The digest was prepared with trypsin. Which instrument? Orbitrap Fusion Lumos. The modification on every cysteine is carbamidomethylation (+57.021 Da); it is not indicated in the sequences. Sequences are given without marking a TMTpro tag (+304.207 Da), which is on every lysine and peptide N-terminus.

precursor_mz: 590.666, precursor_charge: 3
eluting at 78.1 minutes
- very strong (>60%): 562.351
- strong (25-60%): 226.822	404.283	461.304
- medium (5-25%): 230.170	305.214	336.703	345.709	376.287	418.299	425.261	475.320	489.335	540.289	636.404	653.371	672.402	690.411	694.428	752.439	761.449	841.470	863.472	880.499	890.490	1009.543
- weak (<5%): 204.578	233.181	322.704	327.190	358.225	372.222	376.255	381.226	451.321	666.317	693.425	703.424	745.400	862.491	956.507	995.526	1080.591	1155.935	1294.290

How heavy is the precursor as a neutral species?
1768.976 Da, i.e. (m/z − 1.00728) × 3.

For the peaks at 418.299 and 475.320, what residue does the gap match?
The match is glycine (G): gap 57.021, residue mass 57.021.

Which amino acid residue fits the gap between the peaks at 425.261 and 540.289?
Taking the difference yields 115.028, in agreement with aspartate (D), residue mass 115.027.

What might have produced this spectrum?
LGNTAEQVIDHLR (0.99)

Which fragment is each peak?
m/z 305.214: cleaved tag
m/z 327.190: y5(2+)
m/z 418.299: b1
m/z 425.261: y3
m/z 475.320: b2
m/z 540.289: y4
m/z 653.371: y5
m/z 672.402: b4-H2O
m/z 690.411: b4
m/z 752.439: y6
m/z 761.449: b5
m/z 862.491: y7-H2O
m/z 863.472: y7-NH3
m/z 880.499: y7
m/z 890.490: b6
m/z 1009.543: y8

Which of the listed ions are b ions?
b1, b2, b4, b5 and b6.

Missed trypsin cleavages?
No.